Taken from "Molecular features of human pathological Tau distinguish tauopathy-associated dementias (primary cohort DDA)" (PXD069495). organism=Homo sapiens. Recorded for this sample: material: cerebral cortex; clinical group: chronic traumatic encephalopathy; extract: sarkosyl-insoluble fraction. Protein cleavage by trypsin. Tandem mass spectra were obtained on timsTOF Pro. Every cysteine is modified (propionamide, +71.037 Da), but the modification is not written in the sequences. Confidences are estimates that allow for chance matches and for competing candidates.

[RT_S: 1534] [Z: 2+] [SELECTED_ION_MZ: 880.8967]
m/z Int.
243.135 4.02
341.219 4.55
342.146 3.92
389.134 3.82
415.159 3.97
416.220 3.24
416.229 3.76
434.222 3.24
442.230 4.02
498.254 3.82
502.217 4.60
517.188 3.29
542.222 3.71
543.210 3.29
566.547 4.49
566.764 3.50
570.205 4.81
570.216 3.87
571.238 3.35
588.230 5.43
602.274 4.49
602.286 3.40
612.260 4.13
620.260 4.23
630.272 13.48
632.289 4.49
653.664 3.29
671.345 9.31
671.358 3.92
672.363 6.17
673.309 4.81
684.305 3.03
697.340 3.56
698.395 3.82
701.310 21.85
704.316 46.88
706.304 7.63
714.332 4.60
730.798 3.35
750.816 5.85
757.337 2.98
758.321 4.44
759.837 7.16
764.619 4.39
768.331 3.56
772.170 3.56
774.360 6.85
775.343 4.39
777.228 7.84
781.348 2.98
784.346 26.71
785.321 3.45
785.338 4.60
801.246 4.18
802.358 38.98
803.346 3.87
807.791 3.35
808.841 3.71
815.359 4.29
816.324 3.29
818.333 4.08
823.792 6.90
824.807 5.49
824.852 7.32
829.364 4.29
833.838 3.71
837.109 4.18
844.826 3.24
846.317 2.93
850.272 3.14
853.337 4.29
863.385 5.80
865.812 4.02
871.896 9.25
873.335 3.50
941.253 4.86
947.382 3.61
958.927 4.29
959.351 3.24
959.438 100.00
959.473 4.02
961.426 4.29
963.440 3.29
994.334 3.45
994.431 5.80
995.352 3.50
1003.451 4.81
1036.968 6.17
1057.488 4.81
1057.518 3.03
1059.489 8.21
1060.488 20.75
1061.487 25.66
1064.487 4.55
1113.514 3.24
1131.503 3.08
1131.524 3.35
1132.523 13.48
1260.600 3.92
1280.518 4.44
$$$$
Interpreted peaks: b2 = 243.135, internal-EGSN(deam) = 389.134, b5 = 502.217, b7-H2O = 612.260, b7 = 630.272, b8 = 701.310, y7 = 704.316, y8-H2O = 757.337, y8-NH3 = 758.321, y17^2 = 759.837, a9 = 774.360, y8 = 775.343, b9-H2O = 784.346, b9-NH3 = 785.338, b9 = 802.358, y18-H2O^2 = 815.359, p-H2O^2 = 871.896, y10 = 959.438, b12 = 1057.488, y11 = 1060.488, y11+i = 1061.487, y12-H2O = 1113.514, y12 = 1131.524
Likeliest peptide: IEGSN(deam)GAATPSAPCGSGGR
ID confidence: good
Modified residues: deamidation on N5; Monoisotopic mass: 1759.7795 Da; Precursor error: -0.4 ppm; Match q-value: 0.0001; Protein match: SRC kinase signaling inhibitor 1 (SRCIN1, Q9C0H9); Neutral mass: 1759.779 Da